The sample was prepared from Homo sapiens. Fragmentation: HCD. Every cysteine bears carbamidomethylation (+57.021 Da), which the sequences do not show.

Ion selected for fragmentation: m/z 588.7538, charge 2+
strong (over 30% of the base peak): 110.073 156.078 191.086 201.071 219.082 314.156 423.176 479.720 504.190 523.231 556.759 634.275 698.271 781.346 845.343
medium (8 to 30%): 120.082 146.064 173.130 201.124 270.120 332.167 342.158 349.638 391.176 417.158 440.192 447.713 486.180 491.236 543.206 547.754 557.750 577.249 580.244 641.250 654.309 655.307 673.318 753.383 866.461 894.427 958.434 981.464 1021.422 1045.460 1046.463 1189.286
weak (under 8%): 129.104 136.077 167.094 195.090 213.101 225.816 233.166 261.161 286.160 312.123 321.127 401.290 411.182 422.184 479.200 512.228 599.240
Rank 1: MSIFGHSM[Oxidation]GGH, probability 99%
Mods: oxidation on M8
Chemical formula: C49H73N15O15S2
Calculated monoisotopic mass: 1175.4852 Da
Mass error: +6.7 ppm
Matched intensity: 87%
Protein: S-formylglutathione hydrolase (ESD, P10768)
Precursor neutral mass: 1175.493 Da
Identified fragments:
y7 698.271
b3-H2O 314.156
y8 845.343
y5 504.190
y1 156.078
b2 219.082
y8-CH4SO 781.346
y7-CH4SO 634.275
imm(H) 110.073
y9++ 479.720
y8++ 423.176
precursor-CH4SO++ 556.759
a2 191.086
y10++ 523.231
b2-H2O 201.071
y6-CH4SO 577.249
b3 332.167
y3 270.120
imm(F) 120.082
y6 641.250
internal SI-CO 173.130
b10 1021.422
y8-CH4SO++ 391.176
y7++ 349.638
b6-H2O 655.307
y5-CH4SO 440.192
y10 isotope 1046.463
y10-CH4SO 981.464
y10-CH4SO++ 491.236
y4 417.158
internal FGH 342.158
y9 958.434
precursor-NH3++ 580.244
y9-CH4SO 894.427
internal SI 201.124
b6 673.318
y10 1045.460
y5-H2O 486.180
y2 213.101
y6-H2O++ 312.123
internal IF-CO 233.166
y6++ 321.127
internal IF 261.161
y2-H2O 195.090